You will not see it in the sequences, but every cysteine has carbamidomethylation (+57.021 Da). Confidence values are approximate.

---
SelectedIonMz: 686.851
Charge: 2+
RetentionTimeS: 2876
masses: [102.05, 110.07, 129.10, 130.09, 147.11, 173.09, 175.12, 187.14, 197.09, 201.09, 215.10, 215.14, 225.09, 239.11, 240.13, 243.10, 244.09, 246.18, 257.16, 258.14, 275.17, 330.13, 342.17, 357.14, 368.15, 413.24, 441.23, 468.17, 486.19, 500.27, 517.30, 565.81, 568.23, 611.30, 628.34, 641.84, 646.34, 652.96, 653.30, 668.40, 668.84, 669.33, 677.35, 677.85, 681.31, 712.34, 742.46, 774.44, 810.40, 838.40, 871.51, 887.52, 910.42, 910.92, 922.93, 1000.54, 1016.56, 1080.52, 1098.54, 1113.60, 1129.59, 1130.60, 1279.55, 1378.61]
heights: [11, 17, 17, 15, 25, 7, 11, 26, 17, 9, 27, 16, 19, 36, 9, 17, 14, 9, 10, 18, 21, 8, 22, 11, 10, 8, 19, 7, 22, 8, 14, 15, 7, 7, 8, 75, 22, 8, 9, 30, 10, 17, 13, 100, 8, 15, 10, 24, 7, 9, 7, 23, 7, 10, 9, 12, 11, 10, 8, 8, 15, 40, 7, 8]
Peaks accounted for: [(147.11, "y_1"), (275.17, "y_2"), (517.30, "y_4"), (646.34, "y_5"), (774.44, "y_6"), (887.52, "y_7"), (1016.56, "y_8"), (1130.60, "y_9"), (565.81, "y_9^2"), (243.10, "b_2"), (357.14, "b_3"), (486.19, "b_4"), (1098.54, "b_9"), (129.10, "y_1-H2O"), (130.09, "y_1-NH3"), (257.16, "y_2-H2O"), (258.14, "y_2-NH3"), (500.27, "y_4-NH3"), (628.34, "y_5-H2O"), (1113.60, "y_9-NH3"), (225.09, "b_2-H2O"), (468.17, "b_4-H2O"), (838.40, "b_7-H2O"), (1080.52, "b_9-H2O"), (215.10, "a_2"), (677.85, "precursor-H2O^2"), (244.09, "internal-EN"), (102.05, "immonium E")]
Ranked matches:
  [Acetyl]-AENELKELEQK, probability 99%
Modifications: acetylation on the N-terminus
Chemical formula: C58H97N15O23
Theoretical neutral mass: 1371.6882 Da
Matched intensity: 51%
Bond coverage: 8 of 10
From protein: Myosin-11 (MYH11, P35749)
Protein positions: 871-881
Organism: Homo sapiens

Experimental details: Sample source (organism): Homo sapiens. The protease used was trypsin. The fragmentation method was HCD.